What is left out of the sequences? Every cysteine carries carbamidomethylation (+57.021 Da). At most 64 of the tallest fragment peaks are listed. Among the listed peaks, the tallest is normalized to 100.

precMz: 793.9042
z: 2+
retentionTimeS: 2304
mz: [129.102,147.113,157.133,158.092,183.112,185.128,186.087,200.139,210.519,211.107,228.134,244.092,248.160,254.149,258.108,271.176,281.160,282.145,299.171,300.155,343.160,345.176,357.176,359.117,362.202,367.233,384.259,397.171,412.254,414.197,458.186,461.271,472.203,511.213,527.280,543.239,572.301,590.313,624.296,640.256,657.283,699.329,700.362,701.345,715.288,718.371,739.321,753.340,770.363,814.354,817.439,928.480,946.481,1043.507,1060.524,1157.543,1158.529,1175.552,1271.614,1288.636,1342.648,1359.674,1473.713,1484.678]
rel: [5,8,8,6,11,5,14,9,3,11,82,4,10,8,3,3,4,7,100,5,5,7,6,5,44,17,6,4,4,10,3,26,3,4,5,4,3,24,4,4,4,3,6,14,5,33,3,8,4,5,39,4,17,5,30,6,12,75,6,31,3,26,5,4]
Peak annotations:
299.171 → b3
228.134 → b2
1175.552 → y10
362.202 → y3
817.439 → y7
718.371 → y6
1288.636 → y11
1060.524 → y9
1359.674 → y12
461.271 → y4
590.313 → y5
946.481 → y8
186.087 → internal-NA
701.345 → y6-NH3
1158.529 → y10-NH3
211.107 → b2-NH3
248.160 → y2
414.197 → internal-NALD
200.139 → a2
147.113 → y1
157.133 → internal-AL-CO
753.340 → b7-NH3
282.145 → b3-NH3
345.176 → y3-NH3
700.362 → y6-H2O
357.176 → internal-EVQ
1157.543 → y10-H2O
384.259 → a4
158.092 → internal-NA-CO
1271.614 → y11-NH3
359.117 → internal-DNE
343.160 → internal-LDN
1473.713 → y13
1043.507 → y9-NH3
527.280 → b5
300.155 → internal-ALD
185.128 → internal-AL
129.102 → y1-H2O
770.363 → b7
281.160 → b3-H2O
624.296 → b6-NH3
412.254 → b4
928.480 → y8-H2O
244.092 → internal-NE
458.186 → internal-DNEV
1342.648 → y12-NH3
258.108 → internal-QE
271.176 → a3
572.301 → y5-H2O
472.203 → internal-LDNE
Sequence: INALDNEVQEVNTK (99%)
Modified residues: none
Formula: C66H111N19O26
Precursor mass error: -0.6 ppm
Matched intensity: 91%
Bond coverage: 13 of 13
Order taken from the database: none

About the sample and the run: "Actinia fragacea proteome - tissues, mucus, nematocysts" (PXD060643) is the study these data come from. Source organism: Actinia fragacea. Conditions of this sample: material: nematocysts; extract: SDT buffer protein extract, trypsin digest. Cleaved with trypsin. The mass spectrometer was Q Exactive HF.